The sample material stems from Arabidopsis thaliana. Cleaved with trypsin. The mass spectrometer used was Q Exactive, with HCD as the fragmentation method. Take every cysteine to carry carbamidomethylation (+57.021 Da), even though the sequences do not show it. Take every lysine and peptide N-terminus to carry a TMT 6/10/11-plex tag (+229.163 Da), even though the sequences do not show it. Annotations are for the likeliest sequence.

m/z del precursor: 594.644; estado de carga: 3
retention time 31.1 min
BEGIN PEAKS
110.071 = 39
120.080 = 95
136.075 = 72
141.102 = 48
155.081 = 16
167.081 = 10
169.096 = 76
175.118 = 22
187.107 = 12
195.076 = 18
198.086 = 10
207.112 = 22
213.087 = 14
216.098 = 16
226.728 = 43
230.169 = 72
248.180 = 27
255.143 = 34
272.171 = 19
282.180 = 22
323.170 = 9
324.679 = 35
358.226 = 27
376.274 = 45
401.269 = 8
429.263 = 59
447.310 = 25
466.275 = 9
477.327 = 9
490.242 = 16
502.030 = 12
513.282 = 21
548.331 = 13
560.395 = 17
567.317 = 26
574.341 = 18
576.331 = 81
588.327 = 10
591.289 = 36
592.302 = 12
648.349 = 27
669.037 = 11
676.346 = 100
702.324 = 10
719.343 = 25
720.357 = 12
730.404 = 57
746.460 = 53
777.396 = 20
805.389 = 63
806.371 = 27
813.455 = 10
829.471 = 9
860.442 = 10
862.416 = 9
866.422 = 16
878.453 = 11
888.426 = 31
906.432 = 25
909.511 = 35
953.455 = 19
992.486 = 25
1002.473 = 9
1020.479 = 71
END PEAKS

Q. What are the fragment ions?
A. 120.08: imm F | 576.33: b3 | 230.17: cleaved tag | 429.26: b2 | 730.40: b5 | 591.29: y5 | 255.14: y2-NH3 | 358.23: b1 | 719.34: y6 | 175.12: y1 | 272.17: y2 | 953.46: y8 | 866.42: y7 | 490.24: y4 | 548.33: a3 | 592.30: y5 isotope | 720.36: y6 isotope | 702.32: y6-NH3 | 829.47: b6 | 401.27: a2

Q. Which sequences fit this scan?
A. QAFPGVSFQTSMPR
Confidence: 99%

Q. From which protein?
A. Ubiquitin-like domain-containing protein (Q9FH07), residues 239 to 252; number of other genes with the same peptide: 4.

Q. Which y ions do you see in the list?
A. y1, y2, y4, y5, y6, y7 and y8.

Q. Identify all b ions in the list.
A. b1, b2, b3, b5 and b6.